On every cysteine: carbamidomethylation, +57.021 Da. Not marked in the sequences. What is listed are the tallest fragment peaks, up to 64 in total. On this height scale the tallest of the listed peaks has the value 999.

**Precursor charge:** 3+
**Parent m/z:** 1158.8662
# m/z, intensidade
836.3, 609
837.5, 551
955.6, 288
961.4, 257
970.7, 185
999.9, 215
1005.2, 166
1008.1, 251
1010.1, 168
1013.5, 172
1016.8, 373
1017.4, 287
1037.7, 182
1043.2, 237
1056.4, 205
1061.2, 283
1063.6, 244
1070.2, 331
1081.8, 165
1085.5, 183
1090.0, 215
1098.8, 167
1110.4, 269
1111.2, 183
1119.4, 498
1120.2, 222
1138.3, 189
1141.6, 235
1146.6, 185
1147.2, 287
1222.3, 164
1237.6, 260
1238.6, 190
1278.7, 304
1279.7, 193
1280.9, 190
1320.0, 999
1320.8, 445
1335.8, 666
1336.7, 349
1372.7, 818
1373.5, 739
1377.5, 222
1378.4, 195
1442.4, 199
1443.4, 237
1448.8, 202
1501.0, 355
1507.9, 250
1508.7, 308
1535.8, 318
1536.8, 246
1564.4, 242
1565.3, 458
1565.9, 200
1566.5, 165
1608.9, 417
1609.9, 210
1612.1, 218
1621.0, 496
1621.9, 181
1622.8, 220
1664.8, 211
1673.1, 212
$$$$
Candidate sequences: {"KESESCDCLQGFQMTHSLGGGTGSGMGTLLISK picked at isotope +1": "very weak", "KESESCDCLQGFQ[+0.9840]MTHSLGGGTGSGMGTLLISK": "very weak", "KESESCDCLQ[+0.9840]GFQMTHSLGGGTGSGMGTLLISK": "very weak"}
Peaks accounted for for the leading candidate:
- b7, 836.3
- b17^2, 1013.5
- b18-H2O^2, 1061.2
- y11, 1063.6
- b18^2, 1070.2
- b19^2, 1098.8
- y23^2, 1119.4
- b10, 1237.6
- b10 iso1, 1238.6
- y14, 1278.7
- y14 iso1, 1279.7
- y26^2, 1320.0
- y15, 1335.8
- y15 iso1, 1336.7
- y27^2, 1377.5
- y16, 1448.8
- y29^2, 1501.0
- b29^2, 1507.9
- y17, 1535.8
- y17 iso1, 1536.8
- b30^2, 1564.4
- y30^2, 1565.3
- y31^2, 1608.9
- b31^2, 1621.0

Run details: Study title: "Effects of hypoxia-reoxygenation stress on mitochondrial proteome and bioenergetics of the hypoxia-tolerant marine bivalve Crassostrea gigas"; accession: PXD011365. Sample origin: Magallana gigas. Conditions of this sample: material: gill mitochondria; extract: phosphoprotein-enriched mitochondrial proteins. For digestion, trypsin was used. Fragment tolerance: 0.5 m/z.